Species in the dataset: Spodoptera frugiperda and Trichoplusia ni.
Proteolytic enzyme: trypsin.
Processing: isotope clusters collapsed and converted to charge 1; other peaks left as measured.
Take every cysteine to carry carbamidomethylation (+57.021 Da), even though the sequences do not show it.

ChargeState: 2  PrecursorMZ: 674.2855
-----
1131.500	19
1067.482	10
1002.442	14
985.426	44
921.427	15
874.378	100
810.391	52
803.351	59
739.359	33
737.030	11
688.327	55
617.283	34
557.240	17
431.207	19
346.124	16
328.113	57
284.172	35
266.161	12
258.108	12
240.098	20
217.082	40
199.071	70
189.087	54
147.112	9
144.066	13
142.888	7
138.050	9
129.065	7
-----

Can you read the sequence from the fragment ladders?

The neutral mass of the precursor (m/z 674.2855, 2+) is 1346.556 Da.

Series: y; read from: C-terminus; start: water plus a proton (19.018):
y1 147.112: +128.094 = K
y2 284.172: +137.060 = H
y3 431.207: +147.035 = M(+15.99)
y4 617.283: +186.076 = W
y5 688.327: +71.044 = A
y6 803.351: +115.024 = D
y7 874.378: +71.027 = A
y8 1002.442: +128.064 = Q
y9 1131.500: +129.058 = E
Beyond the last y ion, up to the whole peptide (MH+): 216.06 = a gap that could be D + T, or E + S

The b ladder begins at 1.007 (a proton) and is read from the N-terminus:
b2 217.082: +216.075 = a gap that could be D + T, or E + S
b3 346.124: +129.042 = E

Combined: (216.075 Da)EQADAWM[+15.9949]HK. These steps give only the mass of each gap.

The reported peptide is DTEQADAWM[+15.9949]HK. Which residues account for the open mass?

Gap 216.075 -> DT (216.075)
Peptide mass: 1346.556 Da (calculated).

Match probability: 99%
Peak annotations: y(1) (147.11), a(2) (189.09), b(2)-H2O (199.07), b(2) (217.08), EQ-H2O internal (240.10), EQ internal (258.11), y(2)-H2O (266.16), y(2) (284.17), b(3)-H2O (328.11), b(3) (346.12), y(3) (431.21), y(9)-H2O 2+ (557.24), y(4) (617.28), y(5) (688.33), y(6) (803.35), y(7)-CH4SO (810.39), y(7) (874.38), y(8)-NH3 (985.43), y(8) (1002.44), y(9) (1131.50)